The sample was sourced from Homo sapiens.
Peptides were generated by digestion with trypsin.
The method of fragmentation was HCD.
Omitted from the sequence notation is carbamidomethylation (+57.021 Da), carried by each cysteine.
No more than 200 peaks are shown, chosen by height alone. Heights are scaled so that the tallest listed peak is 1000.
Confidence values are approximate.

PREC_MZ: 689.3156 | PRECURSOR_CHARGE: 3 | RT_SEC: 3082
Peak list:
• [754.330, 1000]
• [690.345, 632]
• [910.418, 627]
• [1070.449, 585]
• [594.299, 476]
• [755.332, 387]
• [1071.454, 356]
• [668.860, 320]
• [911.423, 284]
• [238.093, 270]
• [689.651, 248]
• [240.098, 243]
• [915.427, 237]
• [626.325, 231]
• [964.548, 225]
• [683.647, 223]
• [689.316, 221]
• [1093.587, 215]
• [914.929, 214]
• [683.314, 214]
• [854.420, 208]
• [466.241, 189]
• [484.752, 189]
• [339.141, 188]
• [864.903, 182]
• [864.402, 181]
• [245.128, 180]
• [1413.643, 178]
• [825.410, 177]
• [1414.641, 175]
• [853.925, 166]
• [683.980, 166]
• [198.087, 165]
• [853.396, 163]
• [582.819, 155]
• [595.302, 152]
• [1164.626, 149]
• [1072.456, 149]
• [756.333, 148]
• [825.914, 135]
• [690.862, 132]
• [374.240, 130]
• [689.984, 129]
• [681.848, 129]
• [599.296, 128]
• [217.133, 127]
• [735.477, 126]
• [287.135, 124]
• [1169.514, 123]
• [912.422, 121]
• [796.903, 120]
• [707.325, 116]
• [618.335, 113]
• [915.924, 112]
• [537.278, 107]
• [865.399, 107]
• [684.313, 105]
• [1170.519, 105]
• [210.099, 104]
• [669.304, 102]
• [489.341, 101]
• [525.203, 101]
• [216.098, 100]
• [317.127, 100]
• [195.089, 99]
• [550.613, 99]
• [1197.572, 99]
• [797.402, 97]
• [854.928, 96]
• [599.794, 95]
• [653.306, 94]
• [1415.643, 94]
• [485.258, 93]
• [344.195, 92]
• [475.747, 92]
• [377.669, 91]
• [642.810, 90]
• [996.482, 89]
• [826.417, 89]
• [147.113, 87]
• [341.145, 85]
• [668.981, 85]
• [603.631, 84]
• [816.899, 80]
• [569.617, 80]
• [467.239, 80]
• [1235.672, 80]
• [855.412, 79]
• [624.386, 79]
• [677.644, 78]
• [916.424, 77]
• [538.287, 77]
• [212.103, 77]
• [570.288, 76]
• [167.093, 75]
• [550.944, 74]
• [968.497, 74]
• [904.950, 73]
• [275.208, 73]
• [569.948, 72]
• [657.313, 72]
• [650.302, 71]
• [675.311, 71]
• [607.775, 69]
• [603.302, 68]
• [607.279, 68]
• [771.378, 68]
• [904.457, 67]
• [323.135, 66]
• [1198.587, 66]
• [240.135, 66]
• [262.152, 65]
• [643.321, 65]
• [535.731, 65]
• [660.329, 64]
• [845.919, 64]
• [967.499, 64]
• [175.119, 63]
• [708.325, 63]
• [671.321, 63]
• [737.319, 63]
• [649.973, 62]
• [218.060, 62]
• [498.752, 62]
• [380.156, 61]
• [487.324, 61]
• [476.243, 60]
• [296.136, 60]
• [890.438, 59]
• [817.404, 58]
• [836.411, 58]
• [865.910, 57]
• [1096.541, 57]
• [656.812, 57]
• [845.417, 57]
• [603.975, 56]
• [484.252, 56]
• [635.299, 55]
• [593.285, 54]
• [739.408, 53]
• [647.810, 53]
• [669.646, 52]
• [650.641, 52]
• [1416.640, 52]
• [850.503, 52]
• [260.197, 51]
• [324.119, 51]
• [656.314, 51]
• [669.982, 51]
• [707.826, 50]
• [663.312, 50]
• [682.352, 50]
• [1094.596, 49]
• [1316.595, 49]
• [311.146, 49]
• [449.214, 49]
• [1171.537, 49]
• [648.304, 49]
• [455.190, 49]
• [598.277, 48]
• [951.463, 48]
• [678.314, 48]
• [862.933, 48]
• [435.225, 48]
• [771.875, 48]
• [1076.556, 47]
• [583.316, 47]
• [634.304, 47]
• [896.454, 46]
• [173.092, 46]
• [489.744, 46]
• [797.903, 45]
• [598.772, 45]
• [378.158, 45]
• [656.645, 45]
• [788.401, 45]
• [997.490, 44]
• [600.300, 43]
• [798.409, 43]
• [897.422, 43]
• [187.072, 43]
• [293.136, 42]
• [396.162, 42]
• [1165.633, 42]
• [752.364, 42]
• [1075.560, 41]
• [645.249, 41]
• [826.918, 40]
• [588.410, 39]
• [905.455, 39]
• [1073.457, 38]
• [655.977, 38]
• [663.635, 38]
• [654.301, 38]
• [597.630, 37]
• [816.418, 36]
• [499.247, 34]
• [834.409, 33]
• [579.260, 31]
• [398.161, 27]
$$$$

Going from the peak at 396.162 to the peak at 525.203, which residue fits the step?
The interval measures 129.041 and matches glutamate (E), residue mass 129.043.

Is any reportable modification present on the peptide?
Yes; carbamylation on the N-terminus.

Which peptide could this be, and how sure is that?
[Carbamyl]-GHTGEKPFVCGVCGAGFSR (99%)

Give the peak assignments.
175.119 is y1 | 187.072 is internal GE | 210.099 is a2 | 218.060 is internal CG | 238.093 is b2 | 245.128 is y2-NH3 | 262.152 is y2 | 296.136 is internal HTG | 311.146 is a3 | 317.127 is internal VCG | 339.141 is b3 | 344.195 is internal PFV | 377.669 is y7^2 | 378.158 is b4-H2O | 396.162 is b4 | 449.214 is b8^2 | 466.241 is y4 | 489.744 is b9-H2O^2 | 498.752 is b9^2 | 525.203 is b5 | 535.731 is y10^2 | 537.278 is y5 | 594.299 is y6 | 595.302 is y6 isotope | 598.277 is b11-H2O^2 | 607.279 is b11^2 | 607.775 is b11^2 isotope | 635.299 is b6-H2O | 647.810 is b12-H2O^2 | 648.304 is b12-NH3^2 | 653.306 is b6 | 655.977 is y18^3 | 656.314 is y18^3 isotope | 656.645 is y18^3 2nd isotope | 656.812 is b12^2 | 657.313 is b12^2 isotope | 683.314 is p-H2O^3 | 683.647 is p-H2O^3 isotope | 683.980 is p-H2O^3 2nd isotope | 684.313 is p-H2O^3 3rd isotope | 689.316 is p^3 | 689.651 is p^3 isotope | 689.984 is p^3 2nd isotope | 707.325 is y13^2 | 707.826 is y13^2 isotope | 708.325 is y13^2 2nd isotope | 754.330 is y7 | 755.332 is y7 isotope | 756.333 is y7 2nd isotope | 771.378 is y14^2 | 771.875 is y14^2 isotope | 853.396 is y8 | 864.402 is y16^2 | 864.903 is y16^2 isotope | 865.399 is y16^2 2nd isotope | 897.422 is b8 | 910.418 is y9 | 911.423 is y9 isotope | 912.422 is y9 2nd isotope | 914.929 is y17^2 | 915.427 is y17^2 isotope | 915.924 is y17^2 2nd isotope | 916.424 is y17^2 3rd isotope | 968.497 is a9 | 996.482 is b9 | 997.490 is b9 isotope | 1070.449 is y10 | 1071.454 is y10 isotope | 1072.456 is y10 2nd isotope | 1073.457 is y10 3rd isotope | 1169.514 is y11 | 1170.519 is y11 isotope | 1316.595 is y12 | 1413.643 is y13 | 1414.641 is y13 isotope | 1415.643 is y13 2nd isotope | 1416.640 is y13 3rd isotope